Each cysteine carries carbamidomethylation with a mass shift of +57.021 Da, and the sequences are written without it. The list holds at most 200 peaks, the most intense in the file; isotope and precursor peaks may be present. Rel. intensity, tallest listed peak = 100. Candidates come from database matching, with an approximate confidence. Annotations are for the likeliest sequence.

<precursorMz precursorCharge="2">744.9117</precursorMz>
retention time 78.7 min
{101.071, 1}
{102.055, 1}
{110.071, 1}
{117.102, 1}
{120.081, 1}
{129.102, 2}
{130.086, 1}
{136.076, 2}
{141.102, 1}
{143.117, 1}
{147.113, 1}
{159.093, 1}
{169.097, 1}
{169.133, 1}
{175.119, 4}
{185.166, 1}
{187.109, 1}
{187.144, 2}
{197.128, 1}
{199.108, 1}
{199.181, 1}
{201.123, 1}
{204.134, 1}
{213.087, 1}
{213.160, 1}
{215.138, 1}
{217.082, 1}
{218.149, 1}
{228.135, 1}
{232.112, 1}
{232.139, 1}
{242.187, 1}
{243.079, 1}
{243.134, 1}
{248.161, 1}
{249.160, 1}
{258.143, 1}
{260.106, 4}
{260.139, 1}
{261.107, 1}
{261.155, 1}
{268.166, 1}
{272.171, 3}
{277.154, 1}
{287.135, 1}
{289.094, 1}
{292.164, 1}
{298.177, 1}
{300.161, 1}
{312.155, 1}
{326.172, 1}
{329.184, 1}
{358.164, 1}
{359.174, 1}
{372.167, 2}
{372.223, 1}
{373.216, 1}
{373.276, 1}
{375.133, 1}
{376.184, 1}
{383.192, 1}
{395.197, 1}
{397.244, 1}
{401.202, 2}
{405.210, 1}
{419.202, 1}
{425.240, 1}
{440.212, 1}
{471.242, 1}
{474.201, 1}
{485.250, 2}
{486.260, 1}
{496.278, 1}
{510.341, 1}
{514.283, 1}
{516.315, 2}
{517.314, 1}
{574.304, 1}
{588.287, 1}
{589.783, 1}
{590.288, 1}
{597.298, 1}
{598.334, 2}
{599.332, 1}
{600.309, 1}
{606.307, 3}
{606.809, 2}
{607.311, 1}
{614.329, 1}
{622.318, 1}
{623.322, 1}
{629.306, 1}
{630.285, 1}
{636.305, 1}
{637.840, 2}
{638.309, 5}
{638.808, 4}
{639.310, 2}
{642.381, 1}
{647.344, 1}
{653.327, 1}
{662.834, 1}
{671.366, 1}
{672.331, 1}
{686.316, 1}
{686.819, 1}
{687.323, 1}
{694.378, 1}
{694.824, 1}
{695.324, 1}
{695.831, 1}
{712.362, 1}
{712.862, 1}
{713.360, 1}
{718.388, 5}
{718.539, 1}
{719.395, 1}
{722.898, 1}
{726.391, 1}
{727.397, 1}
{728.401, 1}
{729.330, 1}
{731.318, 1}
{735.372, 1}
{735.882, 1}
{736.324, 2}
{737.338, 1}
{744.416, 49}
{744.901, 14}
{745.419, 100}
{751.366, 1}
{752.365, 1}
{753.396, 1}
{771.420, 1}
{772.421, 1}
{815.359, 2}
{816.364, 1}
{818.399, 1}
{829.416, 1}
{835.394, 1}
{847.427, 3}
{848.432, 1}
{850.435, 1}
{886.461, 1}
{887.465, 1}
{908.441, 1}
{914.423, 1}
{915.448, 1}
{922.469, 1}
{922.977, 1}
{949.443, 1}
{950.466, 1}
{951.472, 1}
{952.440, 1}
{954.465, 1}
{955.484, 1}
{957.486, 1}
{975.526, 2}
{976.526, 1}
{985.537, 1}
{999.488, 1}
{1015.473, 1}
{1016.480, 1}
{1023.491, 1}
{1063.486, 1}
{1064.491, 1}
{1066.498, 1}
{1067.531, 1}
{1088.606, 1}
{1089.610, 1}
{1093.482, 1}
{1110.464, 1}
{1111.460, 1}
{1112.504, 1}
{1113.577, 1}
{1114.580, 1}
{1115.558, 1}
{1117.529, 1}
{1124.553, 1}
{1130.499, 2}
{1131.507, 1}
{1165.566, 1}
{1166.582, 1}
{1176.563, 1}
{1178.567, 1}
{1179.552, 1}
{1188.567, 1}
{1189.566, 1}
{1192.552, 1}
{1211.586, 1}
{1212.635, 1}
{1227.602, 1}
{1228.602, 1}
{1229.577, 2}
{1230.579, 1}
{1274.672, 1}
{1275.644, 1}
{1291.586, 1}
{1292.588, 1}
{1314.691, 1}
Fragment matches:
y1 175.119
y6 718.388
y7 847.427
y8 975.526
y9 1088.606
y11 1274.672
y11++ 637.840
y12++ 694.378
b2 215.138
b4 401.202
b5 514.283
b6 642.381
b7 771.420
b12 1314.691
y2-NH3 287.135
y7-H2O 829.416
b2-H2O 197.128
b4-H2O 383.192
b5-H2O 496.278
a2 187.144
parent++ 744.901
E immonium 102.055
F immonium 120.081
y6 13C 719.395
b7 13C 772.421
y7 13C 848.432
y8 13C 976.526
y9 13C 1089.610
Proposed sequence: TLGELKEPGFLER (90%)
PTMs: none
Chemical formula: C67H109N17O21
Calculated monoisotopic mass: 1487.7984 Da
Precursor mass error: +7.0 ppm
Share of listed intensity explained: 15%
Bond coverage: 7 of 12
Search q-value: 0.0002
Order not shown by the fragments: G3-E4, P8-E12
Further peaks fit a co-eluting peptide: VCVDTVESGFM(ox)TK, 2+, precursor 744.84. Ions: y1 147.113, y2 248.161, b2 260.106, b3 359.174, y3 395.197, b4 474.201, y6 686.316, y7 815.359, y8 914.423, y9 1015.473, y10 1130.499, y11 1229.577

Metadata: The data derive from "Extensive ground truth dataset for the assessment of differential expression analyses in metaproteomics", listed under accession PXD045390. Digest: trypsin. Acquisition details: instrument Orbitrap Exploris 480, fragmentation HCD.